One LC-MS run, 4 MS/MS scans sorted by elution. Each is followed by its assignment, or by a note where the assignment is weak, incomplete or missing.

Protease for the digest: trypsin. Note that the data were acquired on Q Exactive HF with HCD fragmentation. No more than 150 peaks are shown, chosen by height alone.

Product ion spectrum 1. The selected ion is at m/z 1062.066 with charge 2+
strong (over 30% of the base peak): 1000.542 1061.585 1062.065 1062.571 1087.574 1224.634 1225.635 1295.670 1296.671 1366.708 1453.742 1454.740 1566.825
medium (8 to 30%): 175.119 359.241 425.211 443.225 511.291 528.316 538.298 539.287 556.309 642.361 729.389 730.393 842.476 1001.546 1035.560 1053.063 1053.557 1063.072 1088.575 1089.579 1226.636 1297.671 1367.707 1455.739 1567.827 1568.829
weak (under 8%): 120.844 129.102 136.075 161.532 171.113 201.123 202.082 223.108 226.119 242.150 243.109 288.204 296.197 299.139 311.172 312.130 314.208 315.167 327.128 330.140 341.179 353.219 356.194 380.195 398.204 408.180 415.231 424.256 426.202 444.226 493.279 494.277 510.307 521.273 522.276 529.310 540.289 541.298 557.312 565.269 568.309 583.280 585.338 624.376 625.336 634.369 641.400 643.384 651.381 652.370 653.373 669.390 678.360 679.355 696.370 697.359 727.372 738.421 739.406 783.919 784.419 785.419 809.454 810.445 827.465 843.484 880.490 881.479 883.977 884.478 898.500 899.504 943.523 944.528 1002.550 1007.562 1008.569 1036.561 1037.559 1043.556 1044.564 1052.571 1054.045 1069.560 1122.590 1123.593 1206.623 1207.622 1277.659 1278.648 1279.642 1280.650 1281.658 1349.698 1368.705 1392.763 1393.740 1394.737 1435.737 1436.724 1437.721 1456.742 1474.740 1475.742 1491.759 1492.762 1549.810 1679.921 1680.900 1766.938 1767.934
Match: LGANSLLSAAHSGTISGPEALR as its M+1 isotope
Posterior probability: 50%
Other contenders: LGANSLLSAAHSGTISGPEAIR as its M+1 isotope, 50%
Peak labels under the best match:
175.119  y1+
288.204  y2+
359.241  y3+
585.338  y5+
642.361  y6+
729.389  y7+
842.476  y8+
943.523  y9+
1000.542  y10+
1087.574  y11+
1224.634  y12+
1295.670  y13+
1366.708  y14+
1453.742  y15+
727.372  y15++
1566.825  y16+
783.919  y16++
1679.921  y17+
1766.938  y18+
883.977  y18++
171.113  b2+
242.150  b3+
356.194  b4+
443.225  b5+
556.309  b6+
669.390  b7+
827.465  b9+
898.500  b10+
1035.560  b11+
1122.590  b12+
1280.650  b14+
1393.740  b15+
568.309  y5-NH3+
625.336  y6-NH3+
1069.560  y11-H2O+
1206.623  y12-H2O+
1277.659  y13-H2O+
1278.648  y13-NH3+
1435.737  y15-H2O+
1436.724  y15-NH3+
1549.810  y16-NH3+
425.211  b5-H2O+
426.202  b5-NH3+
538.298  b6-H2O+
539.287  b6-NH3+
651.381  b7-H2O+
652.370  b7-NH3+
738.421  b8-H2O+
739.406  b8-NH3+
809.454  b9-H2O+
880.490  b10-H2O+
881.479  b10-NH3+
415.231  a5+
528.316  a6+
641.400  a7+
1007.562  a11+
1052.571  parent-H2O++
1053.063  parent-NH3++
201.123  int(SL)
202.082  int(NS)
243.109  int(GAN)
296.197  int(SLL-H2O)
314.208  int(SLL)
315.167  int(NSL)
330.140  int(GANS)
444.226  b5+ isotope
540.289  b6-NH3+ isotope
557.312  b6+ isotope
653.373  b7-NH3+ isotope
730.393  y7+ isotope
784.419  y16++ isotope
843.484  y8+ isotope
884.478  y18++ isotope
899.504  b10+ isotope
944.528  y9+ isotope
1001.546  y10+ isotope
1002.550  y10+ 2nd isotope
1008.569  a11+ isotope
1036.561  b11+ isotope
1037.559  b11+ 2nd isotope
1053.557  parent-NH3++ isotope
1088.575  y11+ isotope
1089.579  y11+ 2nd isotope
1123.593  b12+ isotope
1207.622  y12-H2O+ isotope
1225.635  y12+ isotope
1226.636  y12+ 2nd isotope
1279.642  y13-NH3+ isotope
1281.658  b14+ isotope
1296.671  y13+ isotope
1297.671  y13+ 2nd isotope
1367.707  y14+ isotope
1368.705  y14+ 2nd isotope
1394.737  b15+ isotope
1437.721  y15-NH3+ isotope
1454.740  y15+ isotope
1455.739  y15+ 2nd isotope
1456.742  y15+ 3rd isotope
1567.827  y16+ isotope
1568.829  y16+ 2nd isotope
1767.934  y18+ isotope

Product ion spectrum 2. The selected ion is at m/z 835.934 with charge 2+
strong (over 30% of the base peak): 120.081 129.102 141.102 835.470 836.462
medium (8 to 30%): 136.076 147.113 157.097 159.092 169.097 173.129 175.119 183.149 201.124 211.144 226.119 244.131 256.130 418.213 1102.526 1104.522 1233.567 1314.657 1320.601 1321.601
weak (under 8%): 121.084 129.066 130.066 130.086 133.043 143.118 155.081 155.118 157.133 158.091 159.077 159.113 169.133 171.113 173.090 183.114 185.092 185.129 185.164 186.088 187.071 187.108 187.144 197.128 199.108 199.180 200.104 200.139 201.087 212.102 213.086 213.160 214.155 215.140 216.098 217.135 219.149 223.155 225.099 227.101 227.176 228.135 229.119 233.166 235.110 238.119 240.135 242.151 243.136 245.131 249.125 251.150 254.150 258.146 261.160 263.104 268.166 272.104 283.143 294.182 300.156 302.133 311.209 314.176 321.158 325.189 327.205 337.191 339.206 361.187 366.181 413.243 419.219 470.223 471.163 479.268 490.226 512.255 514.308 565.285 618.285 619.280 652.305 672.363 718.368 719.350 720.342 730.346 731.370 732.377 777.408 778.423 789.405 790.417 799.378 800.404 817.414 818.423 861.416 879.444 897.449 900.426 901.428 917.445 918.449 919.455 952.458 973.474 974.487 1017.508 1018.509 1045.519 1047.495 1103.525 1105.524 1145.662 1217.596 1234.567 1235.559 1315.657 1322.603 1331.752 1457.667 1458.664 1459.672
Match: GVSLPLGFTFSFPC[Propionamide]K
Posterior probability: 90%
Other contenders: nothing close
Peak labels:
147.113  y1+
321.158  y2+
418.213  y3+
565.285  y4+
652.305  y5+
799.378  y6+
900.426  y7+
1047.495  y8+
1104.522  y9+
1217.596  y10+
1314.657  y11+
157.097  b2+
244.131  b3+
130.086  y1-NH3+
226.119  b3-H2O+
339.206  b4-H2O+
129.102  a2+
268.166  int(PLG)
120.081  immonium F
121.084  immonium F isotope
419.219  y3+ isotope
901.428  y7+ isotope
1105.524  y9+ isotope
1315.657  y11+ isotope

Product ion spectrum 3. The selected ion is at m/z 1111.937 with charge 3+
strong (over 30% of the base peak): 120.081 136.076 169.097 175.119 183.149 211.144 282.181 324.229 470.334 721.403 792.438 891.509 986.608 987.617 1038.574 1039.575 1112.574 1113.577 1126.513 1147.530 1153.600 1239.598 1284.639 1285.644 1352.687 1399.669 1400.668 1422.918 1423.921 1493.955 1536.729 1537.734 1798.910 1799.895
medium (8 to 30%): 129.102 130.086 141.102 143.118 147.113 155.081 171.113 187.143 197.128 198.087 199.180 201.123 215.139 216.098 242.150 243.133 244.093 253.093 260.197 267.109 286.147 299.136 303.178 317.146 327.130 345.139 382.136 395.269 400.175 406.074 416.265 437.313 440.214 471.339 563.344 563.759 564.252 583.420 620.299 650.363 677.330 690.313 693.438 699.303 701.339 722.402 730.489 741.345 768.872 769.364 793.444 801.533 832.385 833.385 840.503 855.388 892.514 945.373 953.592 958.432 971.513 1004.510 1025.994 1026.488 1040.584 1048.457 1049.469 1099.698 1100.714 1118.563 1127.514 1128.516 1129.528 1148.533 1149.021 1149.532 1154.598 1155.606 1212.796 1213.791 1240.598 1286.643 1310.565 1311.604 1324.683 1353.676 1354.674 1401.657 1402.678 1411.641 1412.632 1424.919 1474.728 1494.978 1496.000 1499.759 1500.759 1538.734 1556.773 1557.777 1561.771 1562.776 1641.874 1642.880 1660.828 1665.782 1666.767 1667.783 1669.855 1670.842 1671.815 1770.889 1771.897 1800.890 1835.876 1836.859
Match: NETLKDMSEVYTTNTIAPLLLGQAFLPLLK
Posterior probability: 99%
Other contenders: nothing close
Peak labels:
147.113  y1+
260.197  y2+
187.143  y3++
470.334  y4+
583.420  y5+
730.489  y6+
801.533  y7+
986.608  y9+
1099.698  y10+
1212.796  y11+
1422.918  y13+
1493.955  y14+
244.093  b2+
345.139  b3+
701.339  b6+
832.385  b7+
1048.457  b9+
1147.530  b10+
1411.641  b12+
129.102  y1-H2O+
130.086  y1-NH3+
953.592  y18-NH3++
327.130  b3-H2O+
440.214  b4-H2O+
1129.528  b10-H2O+
855.388  b15-H2O++
216.098  a2+
317.146  a3+
282.181  int(IAP)
324.229  int(PLL)
395.269  int(IAPL)
437.313  int(PLLL)
120.081  immonium F
136.076  immonium Y
471.339  y4+ isotope
833.385  b7+ isotope
987.617  y9+ isotope
1049.469  b9+ isotope
1148.533  b10+ isotope
1149.532  b10+ 2nd isotope
1213.791  y11+ isotope
1412.632  b12+ isotope
1423.921  y13+ isotope
1424.919  y13+ 2nd isotope

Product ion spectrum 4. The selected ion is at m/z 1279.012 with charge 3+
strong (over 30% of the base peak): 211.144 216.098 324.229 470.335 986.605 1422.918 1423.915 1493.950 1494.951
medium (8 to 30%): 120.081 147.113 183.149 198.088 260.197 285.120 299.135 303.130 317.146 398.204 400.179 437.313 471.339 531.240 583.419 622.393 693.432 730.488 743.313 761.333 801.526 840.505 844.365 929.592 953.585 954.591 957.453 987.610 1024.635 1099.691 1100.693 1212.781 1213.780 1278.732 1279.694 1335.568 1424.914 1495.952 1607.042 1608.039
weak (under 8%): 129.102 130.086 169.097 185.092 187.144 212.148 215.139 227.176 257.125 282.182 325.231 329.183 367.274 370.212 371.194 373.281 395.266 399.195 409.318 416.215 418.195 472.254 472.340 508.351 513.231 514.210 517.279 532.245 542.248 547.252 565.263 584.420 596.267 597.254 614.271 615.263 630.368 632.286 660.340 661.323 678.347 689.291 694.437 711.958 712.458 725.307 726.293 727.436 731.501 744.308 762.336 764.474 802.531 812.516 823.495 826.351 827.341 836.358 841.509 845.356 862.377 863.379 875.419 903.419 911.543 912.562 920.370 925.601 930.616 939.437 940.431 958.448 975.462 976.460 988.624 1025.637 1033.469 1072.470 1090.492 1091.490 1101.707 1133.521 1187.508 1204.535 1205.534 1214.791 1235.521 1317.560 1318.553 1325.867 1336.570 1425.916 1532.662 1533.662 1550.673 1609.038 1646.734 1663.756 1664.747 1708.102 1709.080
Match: TNSLDTETLDNMSQLFTTNTIAPLLLGQAFLPLLK as its M+1 isotope
Posterior probability: 95%
Other contenders: nothing close
Peak labels:
147.113  y1+
260.197  y2+
373.281  y3+
187.144  y3++
470.335  y4+
583.419  y5+
730.488  y6+
801.526  y7+
929.592  y8+
986.605  y9+
1099.691  y10+
1212.781  y11+
1325.867  y12+
1422.918  y13+
711.958  y13++
1493.950  y14+
1607.042  y15+
216.098  b2+
303.130  b3+
416.215  b4+
531.240  b5+
632.286  b6+
761.333  b7+
862.377  b8+
975.462  b9+
1090.492  b10+
1204.535  b11+
1335.568  b12+
1550.673  b14+
1663.756  b15+
129.102  y1-H2O+
130.086  y1-NH3+
912.562  y8-NH3+
953.585  y18-NH3++
198.088  b2-H2O+
285.120  b3-H2O+
398.204  b4-H2O+
513.231  b5-H2O+
514.210  b5-NH3+
615.263  b6-NH3+
844.365  b8-H2O+
845.356  b8-NH3+
957.453  b9-H2O+
1187.508  b11-NH3+
1317.560  b12-H2O+
1318.553  b12-NH3+
1532.662  b14-H2O+
1646.734  b15-NH3+
169.097  int(AP)
183.149  int(PL-CO)
211.144  int(PL)
215.139  int(TL)
227.176  int(LL)
257.125  int(GQA)
282.182  int(IAP)
299.135  int(TTN-H2O)
317.146  int(TTN)
324.229  int(PLL)
329.183  int(SQL)
370.212  int(LGQA)
395.266  int(IAPL)
418.195  int(TTNT)
437.313  int(PLLL)
622.393  int(PLLLGQ)
120.081  immonium F
212.148  int(PL) isotope
325.231  int(PLL) isotope
471.339  y4+ isotope
472.340  y4+ 2nd isotope
532.245  b5+ isotope
584.420  y5+ isotope
712.458  y13++ isotope
762.336  b7+ isotope
802.531  y7+ isotope
863.379  b8+ isotope
958.448  b9-H2O+ isotope
976.460  b9+ isotope
987.610  y9+ isotope
1091.490  b10+ isotope
1100.693  y10+ isotope
1205.534  b11+ isotope
1213.780  y11+ isotope
1214.791  y11+ 2nd isotope
1336.570  b12+ isotope
1423.915  y13+ isotope
1424.914  y13+ 2nd isotope
1425.916  y13+ 3rd isotope
1494.951  y14+ isotope
1495.952  y14+ 2nd isotope
1533.662  b14-H2O+ isotope
1608.039  y15+ isotope
1609.038  y15+ 2nd isotope
1664.747  b15+ isotope